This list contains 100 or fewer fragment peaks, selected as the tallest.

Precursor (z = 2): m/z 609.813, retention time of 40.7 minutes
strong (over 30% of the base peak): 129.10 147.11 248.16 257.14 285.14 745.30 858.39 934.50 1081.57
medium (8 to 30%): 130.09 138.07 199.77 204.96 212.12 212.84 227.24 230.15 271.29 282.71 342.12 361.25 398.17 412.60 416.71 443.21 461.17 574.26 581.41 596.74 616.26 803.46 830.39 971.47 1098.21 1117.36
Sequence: HFMAEEILTK [secure, 99%]
Formula: C55H87N13O16S
Matched intensity: 76%
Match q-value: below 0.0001
From protein: Spectrin beta chain, non-erythrocytic 1 isoform X1 (LOC113507246, A0A7E5WZP3)
Species: Trichoplusia ni
Stretches of unproven order: A4-E5
Marked peaks: 129.10 [y1-H2O]; 130.09 [y1-NH3]; 147.11 [y1]; 230.15 [y2-H2O]; 248.16 [y2]; 257.14 [a2]; 285.14 [b2]; 361.25 [y3]; 398.17 [b3-H2O]; 461.17 [internal-MAEE]; 616.26 [b5]; 745.30 [b6]; 803.46 [y7]; 830.39 [a7]; 858.39 [b7]; 934.50 [y8]; 971.47 [b8]; 1081.57 [y9]

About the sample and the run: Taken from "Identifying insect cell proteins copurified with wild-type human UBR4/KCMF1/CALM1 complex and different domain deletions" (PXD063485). The analysed material came from Trichoplusia ni. The protein sample was treated with trypsin for digestion. Run on Orbitrap Exploris 480, fragmented with HCD.